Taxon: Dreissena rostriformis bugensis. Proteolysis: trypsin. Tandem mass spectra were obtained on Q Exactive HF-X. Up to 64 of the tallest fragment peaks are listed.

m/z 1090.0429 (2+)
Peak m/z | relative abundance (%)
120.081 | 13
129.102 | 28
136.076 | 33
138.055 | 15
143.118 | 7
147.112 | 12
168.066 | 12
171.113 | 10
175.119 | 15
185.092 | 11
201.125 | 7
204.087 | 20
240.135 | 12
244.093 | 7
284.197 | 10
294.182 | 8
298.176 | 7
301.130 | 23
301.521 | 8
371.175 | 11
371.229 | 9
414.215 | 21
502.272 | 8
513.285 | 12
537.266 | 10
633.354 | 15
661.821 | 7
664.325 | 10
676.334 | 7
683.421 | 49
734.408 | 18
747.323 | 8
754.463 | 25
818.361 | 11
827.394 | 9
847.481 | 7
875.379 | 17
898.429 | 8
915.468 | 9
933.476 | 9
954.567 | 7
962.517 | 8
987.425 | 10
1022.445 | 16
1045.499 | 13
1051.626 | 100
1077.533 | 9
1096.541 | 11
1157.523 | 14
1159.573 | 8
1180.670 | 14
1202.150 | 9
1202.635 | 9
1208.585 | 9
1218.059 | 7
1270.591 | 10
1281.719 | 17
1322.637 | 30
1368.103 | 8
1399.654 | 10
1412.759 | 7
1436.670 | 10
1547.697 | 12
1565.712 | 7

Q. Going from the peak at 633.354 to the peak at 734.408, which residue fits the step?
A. Spacing 101.054 -> threonine (T), residue mass 101.048.

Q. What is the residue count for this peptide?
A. The peptide is 20 residues long.

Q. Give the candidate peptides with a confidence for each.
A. GILSMIQNNMDDITSAQTVK
Assignment confidence: firm
Competing matches: -

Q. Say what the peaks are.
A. y1-18 (129.10), a2 (143.12), y1 (147.11), b2 (171.11), b3 (284.20), b4 (371.23), b5 (502.27), y6 (633.35), y12^2+ (661.82), y7 (734.41), y8 (847.48), y9 (962.52), y10 (1077.53), y11 (1208.59), y12 (1322.64), y13 (1436.67), y14-17 (1547.70)

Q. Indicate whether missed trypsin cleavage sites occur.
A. No site was missed.

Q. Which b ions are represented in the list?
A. b2, b3, b4 and b5.